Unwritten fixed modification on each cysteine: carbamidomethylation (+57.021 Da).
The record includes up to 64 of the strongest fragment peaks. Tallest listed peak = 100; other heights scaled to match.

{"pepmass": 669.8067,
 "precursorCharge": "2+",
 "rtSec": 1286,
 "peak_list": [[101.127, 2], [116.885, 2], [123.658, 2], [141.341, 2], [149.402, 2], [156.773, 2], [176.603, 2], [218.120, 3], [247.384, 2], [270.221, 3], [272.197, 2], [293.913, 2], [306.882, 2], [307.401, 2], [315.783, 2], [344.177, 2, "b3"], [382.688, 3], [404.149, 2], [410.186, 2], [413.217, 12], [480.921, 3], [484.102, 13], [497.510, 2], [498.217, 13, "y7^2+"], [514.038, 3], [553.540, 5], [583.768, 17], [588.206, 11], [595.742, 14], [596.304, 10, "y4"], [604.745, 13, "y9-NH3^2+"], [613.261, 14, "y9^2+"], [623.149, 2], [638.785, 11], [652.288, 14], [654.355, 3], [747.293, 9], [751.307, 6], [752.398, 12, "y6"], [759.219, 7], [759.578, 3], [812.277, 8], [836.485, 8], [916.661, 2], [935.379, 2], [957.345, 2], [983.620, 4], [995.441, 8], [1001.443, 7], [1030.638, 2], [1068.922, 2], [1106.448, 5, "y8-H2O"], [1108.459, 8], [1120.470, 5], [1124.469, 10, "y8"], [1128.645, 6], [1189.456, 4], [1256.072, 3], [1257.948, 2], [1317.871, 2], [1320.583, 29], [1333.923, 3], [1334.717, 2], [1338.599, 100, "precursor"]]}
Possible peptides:
1. LTEY[Phospho]GVHFHR: 99%
Molecular formula: C58H84N17O18P
Calculated monoisotopic mass: 1337.5918 Da
Error: +5.3 ppm
Intensity explained: 39%
Cleavages seen: 5 of 9
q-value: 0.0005
Protein match: Tyrosine-protein phosphatase non-receptor type 13 (PTPN13, Q12923)

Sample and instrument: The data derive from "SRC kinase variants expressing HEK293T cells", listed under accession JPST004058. Taxon: Homo sapiens. Experimental condition: strain: HEK293T; material: cell lysate; extract: TiO2 phosphopeptide enrichment. The digestion used trypsin.